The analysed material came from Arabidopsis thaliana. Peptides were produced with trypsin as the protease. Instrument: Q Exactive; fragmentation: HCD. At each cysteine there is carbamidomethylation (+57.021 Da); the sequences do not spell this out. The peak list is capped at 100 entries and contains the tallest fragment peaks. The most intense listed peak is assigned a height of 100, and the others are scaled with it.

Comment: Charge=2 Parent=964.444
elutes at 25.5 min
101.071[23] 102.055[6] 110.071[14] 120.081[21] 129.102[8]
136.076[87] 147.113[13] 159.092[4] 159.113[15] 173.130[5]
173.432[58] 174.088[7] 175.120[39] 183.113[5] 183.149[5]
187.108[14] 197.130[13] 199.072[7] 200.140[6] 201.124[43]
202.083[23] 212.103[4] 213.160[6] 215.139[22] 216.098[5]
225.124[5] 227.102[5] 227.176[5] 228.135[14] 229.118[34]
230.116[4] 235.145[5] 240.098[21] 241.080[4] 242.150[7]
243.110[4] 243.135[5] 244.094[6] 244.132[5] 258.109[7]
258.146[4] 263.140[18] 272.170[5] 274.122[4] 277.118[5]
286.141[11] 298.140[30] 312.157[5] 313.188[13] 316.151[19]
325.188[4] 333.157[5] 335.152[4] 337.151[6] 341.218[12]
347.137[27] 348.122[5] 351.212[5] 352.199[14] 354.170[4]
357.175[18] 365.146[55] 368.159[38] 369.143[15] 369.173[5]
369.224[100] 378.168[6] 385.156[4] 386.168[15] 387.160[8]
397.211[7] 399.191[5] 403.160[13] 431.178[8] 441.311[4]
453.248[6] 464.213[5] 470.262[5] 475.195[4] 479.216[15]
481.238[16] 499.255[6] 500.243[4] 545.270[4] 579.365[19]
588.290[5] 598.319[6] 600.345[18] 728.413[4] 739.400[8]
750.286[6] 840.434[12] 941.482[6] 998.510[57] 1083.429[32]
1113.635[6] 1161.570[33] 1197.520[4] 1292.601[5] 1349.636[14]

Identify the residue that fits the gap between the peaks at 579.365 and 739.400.
The gap amounts to 160.035; the matching residue is cysteine (C) with carbamidomethylation at residue mass 160.031.

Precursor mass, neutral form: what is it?
Result 1926.873 Da; calc: (m/z − 1.00728) × 2.

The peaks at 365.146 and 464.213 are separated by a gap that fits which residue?
The separation is 99.067, consistent with valine (V) at residue mass 99.068.

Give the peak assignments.
y1	175.12
y2	272.17
y3	369.22
y5	579.37
y6	739.40
y7	840.43
y8	941.48
y9	998.51
y10	1161.57
y11	1292.60
y12	1349.64
b2	202.08
b3	365.15
b4	464.21
y3-H2O	351.21
y3-NH3	352.20
b3-H2O	347.14
b3-NH3	348.12
b7-NH3	750.29
a2	174.09
a3	337.15
internal-YVD	378.17
imm Y	136.08

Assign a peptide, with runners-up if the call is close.
NSYVDGMYGTTCPIPPR
Assignment confidence: 99%

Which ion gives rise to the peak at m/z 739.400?
At m/z 739.400 the ion is y6, which denotes the last 6 residues (CPIPPR), charge 1+.

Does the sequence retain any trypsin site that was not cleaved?
The peptide contains none.

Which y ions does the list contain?
y1, y2, y3, y5, y6, y7, y8, y9, y10, y11 and y12.